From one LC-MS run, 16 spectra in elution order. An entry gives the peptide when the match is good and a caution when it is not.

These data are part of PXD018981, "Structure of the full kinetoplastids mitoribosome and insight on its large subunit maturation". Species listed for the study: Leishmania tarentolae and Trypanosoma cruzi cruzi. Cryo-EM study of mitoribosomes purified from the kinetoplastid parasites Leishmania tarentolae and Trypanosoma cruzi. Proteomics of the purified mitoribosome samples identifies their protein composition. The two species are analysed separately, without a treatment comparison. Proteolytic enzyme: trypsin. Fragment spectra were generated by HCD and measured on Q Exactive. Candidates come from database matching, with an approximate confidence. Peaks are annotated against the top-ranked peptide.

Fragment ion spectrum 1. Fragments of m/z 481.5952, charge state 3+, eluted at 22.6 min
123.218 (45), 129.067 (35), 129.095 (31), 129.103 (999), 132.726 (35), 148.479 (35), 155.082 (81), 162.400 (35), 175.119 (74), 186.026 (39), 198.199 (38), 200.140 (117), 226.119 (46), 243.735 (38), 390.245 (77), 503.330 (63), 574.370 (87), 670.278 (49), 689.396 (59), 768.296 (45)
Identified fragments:
175.12	y1
390.25	y3
503.33	y4
574.37	y5
689.40	y6
200.14	b2
226.12	internal PGA
Match: AKPGAGGNTDALSKR (confidence 0.90)
Share of listed intensity explained: 26%
Cleavages seen: 6 of 14
Order not fixed by the main ion series: A1-K2, P3-T9, S13-K14

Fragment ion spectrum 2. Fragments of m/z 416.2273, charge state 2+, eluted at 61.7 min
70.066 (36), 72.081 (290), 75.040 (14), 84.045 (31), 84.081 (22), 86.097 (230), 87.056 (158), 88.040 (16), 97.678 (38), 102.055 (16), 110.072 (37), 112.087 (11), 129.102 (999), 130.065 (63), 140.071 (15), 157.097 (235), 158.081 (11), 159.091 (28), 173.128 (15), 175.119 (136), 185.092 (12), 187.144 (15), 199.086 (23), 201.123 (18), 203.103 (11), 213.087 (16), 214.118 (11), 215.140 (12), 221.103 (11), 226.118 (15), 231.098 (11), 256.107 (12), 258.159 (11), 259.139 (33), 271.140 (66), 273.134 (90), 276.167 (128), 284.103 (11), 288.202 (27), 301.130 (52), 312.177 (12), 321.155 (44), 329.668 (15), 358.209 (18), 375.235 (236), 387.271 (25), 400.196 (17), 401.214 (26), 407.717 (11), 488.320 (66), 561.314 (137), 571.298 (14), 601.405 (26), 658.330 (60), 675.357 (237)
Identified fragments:
175.12	y1
276.17	y2
375.24	y3
561.31	y4
675.36	y5
157.10	b2
271.14	b3
258.16	y2-H2O
259.14	y2-NH3
358.21	y3-NH3
658.33	y5-NH3
329.67	y5-NH3^2+
129.10	a2
407.72	precursor-NH3^2+
173.13	internal VT-CO
201.12	internal VT
214.12	internal VN
273.13	internal NW-CO
301.13	internal NW
400.20	internal VNW
72.08	V immonium
87.06	N immonium
112.09	R-NH3 immonium
159.09	W immonium
Match: GVNWVTR (confidence 0.99)
Share of listed intensity explained: 77%
Cleavages seen: 5 of 6
Order not fixed by the main ion series: G1-V2

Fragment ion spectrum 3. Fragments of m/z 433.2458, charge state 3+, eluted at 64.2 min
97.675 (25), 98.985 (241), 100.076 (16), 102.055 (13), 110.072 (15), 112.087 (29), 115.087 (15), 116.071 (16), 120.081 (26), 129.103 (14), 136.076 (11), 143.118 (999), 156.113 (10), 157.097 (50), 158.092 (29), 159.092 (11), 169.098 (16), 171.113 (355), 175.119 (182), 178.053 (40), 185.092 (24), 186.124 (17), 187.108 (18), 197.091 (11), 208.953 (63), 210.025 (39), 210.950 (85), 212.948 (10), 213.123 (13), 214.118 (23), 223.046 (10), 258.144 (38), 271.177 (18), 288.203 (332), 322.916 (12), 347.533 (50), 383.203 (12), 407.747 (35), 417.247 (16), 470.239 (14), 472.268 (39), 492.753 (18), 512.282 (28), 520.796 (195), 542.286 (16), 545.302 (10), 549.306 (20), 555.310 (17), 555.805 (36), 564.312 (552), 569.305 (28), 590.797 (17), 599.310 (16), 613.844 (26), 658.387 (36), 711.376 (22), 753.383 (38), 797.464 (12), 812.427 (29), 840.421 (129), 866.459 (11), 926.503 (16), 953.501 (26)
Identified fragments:
175.12	y1
288.20	y2
417.25	y3
545.30	y4
658.39	y5
407.75	y6^2+
472.27	y7^2+
520.80	y8^2+
347.53	y8^3+
564.31	y9^2+
613.84	y10^2+
171.11	b2
258.14	b3
158.09	y1-NH3
271.18	y2-NH3
797.46	y6-NH3
926.50	y7-NH3
512.28	y8-NH3^2+
555.31	y9-H2O^2+
555.81	y9-NH3^2+
143.12	a2
157.10	internal SP-CO
169.10	internal VS-H2O
185.09	internal SP
187.11	internal VS
383.20	internal PER
753.38	internal PERLQE
102.06	E immonium
112.09	R-NH3 immonium
Match: AVSPERLQELR (confidence 0.99)
Share of listed intensity explained: 75%
Cleavages seen: 10 of 10
Order not fixed by the main ion series: none

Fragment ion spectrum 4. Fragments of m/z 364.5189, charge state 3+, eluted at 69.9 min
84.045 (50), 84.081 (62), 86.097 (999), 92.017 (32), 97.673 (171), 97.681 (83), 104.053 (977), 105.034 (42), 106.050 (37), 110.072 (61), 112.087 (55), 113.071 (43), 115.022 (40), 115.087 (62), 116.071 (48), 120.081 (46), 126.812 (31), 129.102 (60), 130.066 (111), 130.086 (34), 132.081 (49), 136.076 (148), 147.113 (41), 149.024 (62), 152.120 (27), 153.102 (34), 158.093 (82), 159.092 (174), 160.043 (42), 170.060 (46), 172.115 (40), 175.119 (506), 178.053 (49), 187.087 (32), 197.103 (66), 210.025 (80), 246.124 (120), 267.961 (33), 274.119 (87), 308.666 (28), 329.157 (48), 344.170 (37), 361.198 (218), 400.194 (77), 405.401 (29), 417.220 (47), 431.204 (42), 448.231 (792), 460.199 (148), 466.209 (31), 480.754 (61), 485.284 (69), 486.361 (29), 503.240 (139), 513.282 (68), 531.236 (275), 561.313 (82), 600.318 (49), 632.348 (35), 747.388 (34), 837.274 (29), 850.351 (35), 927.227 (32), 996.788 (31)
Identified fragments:
175.12	y1
361.20	y2
448.23	y3
561.31	y4
632.35	y5
747.39	y6
480.75	y8^2+
460.20	b4
531.24	b5
158.09	y1-NH3
344.17	y2-NH3
431.20	y3-NH3
503.24	a5
246.12	internal SW-CO
274.12	internal SW
329.16	internal GRD
400.19	internal GRDA
86.10	L/I immonium
104.05	M immonium
112.09	R-NH3 immonium
159.09	W immonium
Match: MGRDALSWR (confidence 0.99)
Share of listed intensity explained: 69%
Cleavages seen: 7 of 8
Order not fixed by the main ion series: G2-R3

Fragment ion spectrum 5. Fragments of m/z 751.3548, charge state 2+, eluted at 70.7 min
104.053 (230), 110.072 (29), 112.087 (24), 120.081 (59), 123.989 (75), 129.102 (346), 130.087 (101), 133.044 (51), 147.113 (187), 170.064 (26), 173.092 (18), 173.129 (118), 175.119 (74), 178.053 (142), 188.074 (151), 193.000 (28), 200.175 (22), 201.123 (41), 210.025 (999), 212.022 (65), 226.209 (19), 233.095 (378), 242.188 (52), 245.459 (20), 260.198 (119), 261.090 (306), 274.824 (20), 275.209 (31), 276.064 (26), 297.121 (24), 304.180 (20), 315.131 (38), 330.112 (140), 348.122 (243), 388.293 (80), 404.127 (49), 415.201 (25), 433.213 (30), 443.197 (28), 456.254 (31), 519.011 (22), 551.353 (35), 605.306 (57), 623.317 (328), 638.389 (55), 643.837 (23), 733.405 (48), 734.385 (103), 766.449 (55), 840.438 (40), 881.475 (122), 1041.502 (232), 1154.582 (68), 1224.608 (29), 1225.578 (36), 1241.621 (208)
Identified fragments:
147.11	y1
260.20	y2
388.29	y3
551.35	y4
638.39	y5
766.45	y6
881.48	y7
1041.50	y8
1154.58	y9
1241.62	y10
261.09	b2
348.12	b3
129.10	y1-H2O
130.09	y1-NH3
242.19	y2-H2O
1224.61	y10-NH3
330.11	b3-H2O
443.20	b4-H2O
233.10	a2
173.13	internal SL-CO
201.12	internal SL
276.06	internal C(cam)D
404.13	internal C(cam)DQ
104.05	M immonium
133.04	C(cam) immonium
Match: MESLC(cam)DQSYKLK (confidence 0.99)
Share of listed intensity explained: 56%
Cleavages seen: 10 of 11
Order not fixed by the main ion series: M1-E2

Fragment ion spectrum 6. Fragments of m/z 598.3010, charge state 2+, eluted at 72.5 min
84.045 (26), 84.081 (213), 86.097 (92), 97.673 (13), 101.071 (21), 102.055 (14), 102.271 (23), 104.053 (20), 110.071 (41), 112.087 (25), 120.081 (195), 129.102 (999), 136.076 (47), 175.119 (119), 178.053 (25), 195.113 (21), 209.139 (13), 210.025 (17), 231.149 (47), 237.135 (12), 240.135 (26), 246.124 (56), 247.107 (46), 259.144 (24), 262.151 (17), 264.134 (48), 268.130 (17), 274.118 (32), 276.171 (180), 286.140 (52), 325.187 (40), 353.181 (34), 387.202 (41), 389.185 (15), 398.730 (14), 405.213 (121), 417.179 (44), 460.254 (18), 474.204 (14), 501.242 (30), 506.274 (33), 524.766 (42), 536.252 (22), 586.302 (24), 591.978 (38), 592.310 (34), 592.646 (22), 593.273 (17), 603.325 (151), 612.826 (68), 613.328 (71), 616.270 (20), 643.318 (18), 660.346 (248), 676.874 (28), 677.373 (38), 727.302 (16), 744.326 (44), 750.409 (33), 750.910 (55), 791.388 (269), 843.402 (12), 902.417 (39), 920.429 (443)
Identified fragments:
175.12	y1
262.15	y2
506.27	y4
603.33	y5
660.35	y6
791.39	y7
920.43	y8
524.77	y9^2+
276.17	b2
405.21	b3
536.25	b4
593.27	b5
586.30	y5-NH3
643.32	y6-NH3
902.42	y8-H2O
259.14	b2-NH3
387.20	b3-H2O
195.11	internal PP
389.19	internal KEM
84.05	E-H2O immonium
84.08	K-NH3 immonium
102.06	E immonium
104.05	M immonium
112.09	R-NH3 immonium
120.08	F immonium
Match: FKEMGPPFSR (confidence 0.99)
Share of listed intensity explained: 50%
Cleavages seen: 8 of 9
Order not fixed by the main ion series: P7-F8

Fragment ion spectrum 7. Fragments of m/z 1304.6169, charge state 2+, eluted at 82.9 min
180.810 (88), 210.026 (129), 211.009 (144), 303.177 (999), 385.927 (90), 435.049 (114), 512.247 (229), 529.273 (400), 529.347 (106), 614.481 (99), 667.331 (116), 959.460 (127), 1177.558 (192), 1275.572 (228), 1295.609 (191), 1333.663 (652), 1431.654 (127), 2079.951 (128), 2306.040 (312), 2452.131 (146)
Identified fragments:
303.18	y2
529.27	y4
959.46	y8
1177.56	y10
1333.66	y11
667.33	y11^2+
1275.57	b12
1431.65	b13
2079.95	b19
2306.04	b21
512.25	y4-NH3
1295.61	precursor-H2O^2+
Match: LSEQEQTSASVDRFASQTNPEQR (confidence 0.60); none of these (confidence 0.40)

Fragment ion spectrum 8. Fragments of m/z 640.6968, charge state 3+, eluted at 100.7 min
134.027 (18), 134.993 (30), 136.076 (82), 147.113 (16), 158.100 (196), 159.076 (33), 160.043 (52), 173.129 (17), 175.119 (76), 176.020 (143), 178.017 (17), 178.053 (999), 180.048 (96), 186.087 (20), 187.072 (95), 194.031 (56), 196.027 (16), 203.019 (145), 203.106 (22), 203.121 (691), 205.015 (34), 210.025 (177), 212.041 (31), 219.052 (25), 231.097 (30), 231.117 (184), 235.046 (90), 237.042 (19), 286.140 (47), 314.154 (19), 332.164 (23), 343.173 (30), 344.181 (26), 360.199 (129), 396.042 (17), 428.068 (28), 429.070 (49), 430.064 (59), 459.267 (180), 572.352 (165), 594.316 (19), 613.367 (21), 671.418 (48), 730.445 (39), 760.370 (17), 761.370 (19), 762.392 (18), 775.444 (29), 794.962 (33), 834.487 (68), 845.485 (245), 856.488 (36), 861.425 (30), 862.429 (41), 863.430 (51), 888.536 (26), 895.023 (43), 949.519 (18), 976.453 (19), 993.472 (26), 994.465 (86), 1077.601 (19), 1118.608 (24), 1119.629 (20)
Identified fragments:
175.12	y1
360.20	y4
459.27	y5
572.35	y6
671.42	y7
834.49	y8
949.52	y9
1077.60	y10
730.45	y13^2+
794.96	y14^2+
845.49	y15^2+
895.02	y16^2+
231.12	b2
332.16	b3
343.17	y4-NH3
314.15	b3-H2O
203.12	a2
186.09	internal GGA
231.10	internal TE
344.18	internal TEL
136.08	Y immonium
Match: MVTELIRKDYVIVGGAR (confidence 0.99)
Share of listed intensity explained: 42%
Cleavages seen: 12 of 16
Order not fixed by the main ion series: L5-R7, G14-A16

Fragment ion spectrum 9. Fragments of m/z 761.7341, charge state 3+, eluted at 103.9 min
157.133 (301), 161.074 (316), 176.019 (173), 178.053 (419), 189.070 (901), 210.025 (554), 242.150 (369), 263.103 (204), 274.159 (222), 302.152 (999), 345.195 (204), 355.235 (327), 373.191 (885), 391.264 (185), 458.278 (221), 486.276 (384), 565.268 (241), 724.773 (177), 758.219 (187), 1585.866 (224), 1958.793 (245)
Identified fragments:
565.27	y5
189.07	b2
302.15	b3
373.19	b4
486.28	b5
161.07	a2
274.16	a3
345.20	a4
458.28	a5
242.15	internal GIA
355.24	internal GIAI
Match: MGIAIIGIDTAHNSPVKGMTEK (confidence 0.60); none of these (confidence 0.40)

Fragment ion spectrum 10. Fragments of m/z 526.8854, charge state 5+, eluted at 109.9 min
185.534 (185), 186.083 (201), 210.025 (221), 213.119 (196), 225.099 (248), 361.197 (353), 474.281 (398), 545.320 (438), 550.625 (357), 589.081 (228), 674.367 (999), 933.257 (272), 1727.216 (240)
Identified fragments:
361.20	y2
474.28	y3
545.32	y4
674.37	y5
225.10	b2
550.63	b16^3+
Match: HSGVATVGRPRPPSSYPPIEALWR (confidence 0.90)
Share of listed intensity explained: 64%
Cleavages seen: 6 of 23
Order not fixed by the main ion series: H1-S2, G3-Y16, P17-I19, W23-R24

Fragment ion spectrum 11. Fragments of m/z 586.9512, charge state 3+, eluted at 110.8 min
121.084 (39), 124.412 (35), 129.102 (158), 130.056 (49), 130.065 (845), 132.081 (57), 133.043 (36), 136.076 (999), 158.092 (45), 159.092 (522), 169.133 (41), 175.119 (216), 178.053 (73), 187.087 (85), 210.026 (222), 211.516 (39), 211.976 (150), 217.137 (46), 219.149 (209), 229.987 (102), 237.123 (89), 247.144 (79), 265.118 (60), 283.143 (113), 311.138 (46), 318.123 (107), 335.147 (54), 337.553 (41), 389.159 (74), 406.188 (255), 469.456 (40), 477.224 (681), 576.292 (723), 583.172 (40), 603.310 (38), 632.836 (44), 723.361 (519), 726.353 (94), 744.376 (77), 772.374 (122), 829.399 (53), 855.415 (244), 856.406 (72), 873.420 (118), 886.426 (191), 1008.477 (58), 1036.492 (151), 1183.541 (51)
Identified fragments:
175.12	y1
335.15	y2
406.19	y3
477.22	y4
576.29	y5
723.36	y6
886.43	y7
772.37	b6
873.42	b7
1036.49	b8
158.09	y1-NH3
318.12	y2-NH3
389.16	y3-NH3
855.42	b7-H2O
744.38	a6
219.15	internal FV-CO
237.12	internal TY-CO
247.14	internal FV
265.12	internal TY
283.14	internal YF-CO
311.14	internal YF
133.04	C(cam) immonium
136.08	Y immonium
159.09	W immonium
Match: QRETAWTYFVAAC(cam)R (confidence 0.99)
Share of listed intensity explained: 70%
Cleavages seen: 8 of 13
Order not fixed by the main ion series: Q1-W6

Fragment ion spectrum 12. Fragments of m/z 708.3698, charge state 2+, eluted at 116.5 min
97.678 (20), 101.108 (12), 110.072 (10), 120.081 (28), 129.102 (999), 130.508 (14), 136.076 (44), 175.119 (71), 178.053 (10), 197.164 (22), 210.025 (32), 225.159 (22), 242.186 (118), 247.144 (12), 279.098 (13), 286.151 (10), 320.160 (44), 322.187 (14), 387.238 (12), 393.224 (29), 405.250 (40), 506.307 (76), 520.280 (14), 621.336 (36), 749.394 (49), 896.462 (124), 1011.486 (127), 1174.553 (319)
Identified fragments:
175.12	y1
322.19	y2
393.22	y3
506.31	y4
621.34	y5
749.39	y6
896.46	y7
1011.49	y8
1174.55	y9
242.19	b2
405.25	b3
520.28	b4
225.16	b2-NH3
387.24	b3-H2O
279.10	internal YD
101.11	K immonium
120.08	F immonium
136.08	Y immonium
Match: LKYDFQDLAFR (confidence 0.99)
Share of listed intensity explained: 49%
Cleavages seen: 9 of 10
Order not fixed by the main ion series: L1-K2

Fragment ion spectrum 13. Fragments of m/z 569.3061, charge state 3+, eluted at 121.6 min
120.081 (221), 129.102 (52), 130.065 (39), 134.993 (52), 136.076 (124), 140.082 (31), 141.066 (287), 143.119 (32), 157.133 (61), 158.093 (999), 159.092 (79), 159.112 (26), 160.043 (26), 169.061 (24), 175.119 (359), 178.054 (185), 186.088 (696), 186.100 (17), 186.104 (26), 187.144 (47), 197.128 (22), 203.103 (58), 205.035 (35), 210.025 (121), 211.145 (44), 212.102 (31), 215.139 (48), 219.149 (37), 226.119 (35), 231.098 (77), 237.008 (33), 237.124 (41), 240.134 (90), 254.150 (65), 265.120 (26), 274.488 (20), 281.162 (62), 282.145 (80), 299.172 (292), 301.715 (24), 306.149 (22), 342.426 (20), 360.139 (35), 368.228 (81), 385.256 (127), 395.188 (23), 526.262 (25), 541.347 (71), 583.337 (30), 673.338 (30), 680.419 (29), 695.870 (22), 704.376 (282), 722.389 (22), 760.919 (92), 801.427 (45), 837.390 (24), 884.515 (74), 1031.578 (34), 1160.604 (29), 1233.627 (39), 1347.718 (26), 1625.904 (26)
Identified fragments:
175.12	y1
385.26	y3
541.35	y5
704.38	y12^2+
760.92	y13^2+
186.09	b2
299.17	b3
368.23	y3-NH3
680.42	y6-NH3
884.52	y8-NH3
1031.58	y9-NH3
169.06	b2-NH3
281.16	b3-H2O
282.15	b3-NH3
158.09	a2
187.14	internal IT-CO
197.13	internal VP
203.10	internal TE-CO
211.15	internal PL
215.14	internal IT
231.10	internal TE
254.15	internal GVP
360.14	internal TEE
120.08	F immonium
Match: NAITEEFGFRGVPLR (confidence 0.90)
Share of listed intensity explained: 67%
Cleavages seen: 5 of 14
Order not fixed by the main ion series: N1-A2, T4-R10, G11-V12, P13-L14

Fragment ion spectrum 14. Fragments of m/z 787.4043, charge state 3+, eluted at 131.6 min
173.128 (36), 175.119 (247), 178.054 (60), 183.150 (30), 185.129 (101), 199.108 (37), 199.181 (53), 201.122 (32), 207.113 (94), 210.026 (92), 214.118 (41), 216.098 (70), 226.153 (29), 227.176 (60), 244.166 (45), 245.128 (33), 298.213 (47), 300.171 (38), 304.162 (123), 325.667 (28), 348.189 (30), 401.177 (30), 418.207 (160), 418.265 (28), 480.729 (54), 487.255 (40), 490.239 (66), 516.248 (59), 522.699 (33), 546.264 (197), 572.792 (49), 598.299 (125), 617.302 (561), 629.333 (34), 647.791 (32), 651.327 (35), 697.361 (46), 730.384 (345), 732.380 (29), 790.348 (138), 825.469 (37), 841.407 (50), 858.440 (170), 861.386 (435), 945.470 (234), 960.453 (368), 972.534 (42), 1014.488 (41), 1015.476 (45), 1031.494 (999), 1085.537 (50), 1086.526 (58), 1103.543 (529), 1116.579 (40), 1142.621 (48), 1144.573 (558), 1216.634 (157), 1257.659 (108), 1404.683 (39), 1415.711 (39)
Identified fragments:
175.12	y1
304.16	y2
418.21	y3
546.26	y4
617.30	y5
730.38	y6
858.44	y7
945.47	y8
1103.54	y10
1216.63	y11
490.24	b5
790.35	b9
861.39	b10
960.45	b11
480.73	b11^2+
1031.49	b12
516.25	b12^2+
1144.57	b13
572.79	b13^2+
1257.66	b14
629.33	b14^2+
1415.71	b16
401.18	y3-NH3
841.41	y7-NH3
1014.49	y9-H2O
1015.48	y9-NH3
1085.54	y10-H2O
1086.53	y10-NH3
1116.58	y23-NH3^2+
207.11	b2-H2O
185.13	internal AL
199.18	internal LI-CO
216.10	internal SQ
227.18	internal LI
298.21	internal ALI
Match: (pyro)-QIGAHGGADAVALIASSQIAQNER (confidence 0.99)
Share of listed intensity explained: 86%
Cleavages seen: 15 of 23
Order not fixed by the main ion series: Q1-H5, G6-D9, A15-S16

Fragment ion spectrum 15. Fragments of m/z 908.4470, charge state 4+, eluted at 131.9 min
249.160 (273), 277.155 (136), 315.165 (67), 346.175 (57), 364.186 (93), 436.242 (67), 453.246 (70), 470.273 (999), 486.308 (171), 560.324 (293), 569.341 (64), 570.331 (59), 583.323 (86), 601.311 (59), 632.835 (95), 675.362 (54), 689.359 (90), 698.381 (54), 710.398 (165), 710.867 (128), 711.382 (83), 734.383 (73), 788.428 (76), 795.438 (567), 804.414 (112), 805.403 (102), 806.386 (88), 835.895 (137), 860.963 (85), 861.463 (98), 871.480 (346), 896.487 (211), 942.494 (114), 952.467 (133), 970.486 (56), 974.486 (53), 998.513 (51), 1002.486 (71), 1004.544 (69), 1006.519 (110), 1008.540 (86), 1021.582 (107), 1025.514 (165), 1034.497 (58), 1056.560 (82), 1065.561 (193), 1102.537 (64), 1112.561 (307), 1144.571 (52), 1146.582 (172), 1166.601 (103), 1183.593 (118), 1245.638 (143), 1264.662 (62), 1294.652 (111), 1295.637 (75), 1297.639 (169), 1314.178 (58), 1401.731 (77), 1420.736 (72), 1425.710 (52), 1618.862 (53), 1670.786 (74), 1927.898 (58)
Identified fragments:
734.38	y6
1034.50	y9
1670.79	y15
835.90	y15^2+
1002.49	y18^2+
1102.54	y20^2+
974.49	y26^3+
315.17	b4
710.40	b8
1021.58	b11
1264.66	b13
632.84	b13^2+
970.49	y18-CH4SO^2+
1004.54	b11-NH3
1146.58	b22-H2O^2+
Match: TGVGRPAAPTLNEYSLFSVPDHSSLGQDAIDM(ox)LR (confidence 0.90)
Share of listed intensity explained: 16%
Cleavages seen: 9 of 33
Order not fixed by the main ion series: T1-G4, R5-A8, P9-L11, N12-E13, S15-L16, F17-V19, P20-L25, G26-D28, A29-R34
Likely also present: GFPFREAFLTQMNASETPEVPPTR, 3+, precursor 908.12. Ions: y4 470.27, y5 569.34, y6 698.38, y7 795.44, b7 805.40, y8 896.49, b8 952.47, b9 1065.56, y10 1112.56, b10 1166.60, y11 1183.59, y12 1297.64, b12 1425.71, b17 1927.90

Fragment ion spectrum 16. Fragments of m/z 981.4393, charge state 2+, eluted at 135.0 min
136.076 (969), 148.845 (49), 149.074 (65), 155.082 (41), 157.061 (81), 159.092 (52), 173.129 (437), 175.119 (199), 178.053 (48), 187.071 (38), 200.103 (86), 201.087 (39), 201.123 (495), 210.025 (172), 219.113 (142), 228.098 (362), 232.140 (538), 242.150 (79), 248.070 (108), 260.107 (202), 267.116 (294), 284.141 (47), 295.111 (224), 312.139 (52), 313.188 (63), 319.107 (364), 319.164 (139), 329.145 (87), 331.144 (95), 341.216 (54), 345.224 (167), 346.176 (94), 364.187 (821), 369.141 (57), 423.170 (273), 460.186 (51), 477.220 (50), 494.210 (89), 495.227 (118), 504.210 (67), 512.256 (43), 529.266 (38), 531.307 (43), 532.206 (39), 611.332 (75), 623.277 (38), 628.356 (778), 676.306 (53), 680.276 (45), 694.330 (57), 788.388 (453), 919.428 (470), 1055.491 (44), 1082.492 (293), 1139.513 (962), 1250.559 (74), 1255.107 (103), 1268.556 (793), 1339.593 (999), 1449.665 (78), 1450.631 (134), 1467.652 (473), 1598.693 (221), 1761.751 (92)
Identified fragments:
175.12	y1
232.14	y2
345.22	y3
531.31	y4
628.36	y5
788.39	y6
919.43	y7
1082.49	y8
1139.51	y9
1268.56	y10
1339.59	y11
1467.65	y12
1598.69	y13
1761.75	y14
201.12	b2
364.19	b3
495.23	b4
694.33	b6
611.33	y5-NH3
1450.63	y12-NH3
346.18	b3-H2O
477.22	b4-H2O
676.31	b6-H2O
173.13	a2
187.07	internal EG
200.10	internal QA
201.09	internal AE
260.11	internal MQ
267.12	internal YM-CO
284.14	internal PW
295.11	internal YM
329.15	internal QAE
331.14	internal MQA
423.17	internal YMQ
460.19	internal MQAE
494.21	internal YMQA
136.08	Y immonium
159.09	W immonium
Match: SIYMQAEGYMC(cam)PWLGR (confidence 0.99)
Share of listed intensity explained: 82%
Cleavages seen: 14 of 15
Order not fixed by the main ion series: S1-I2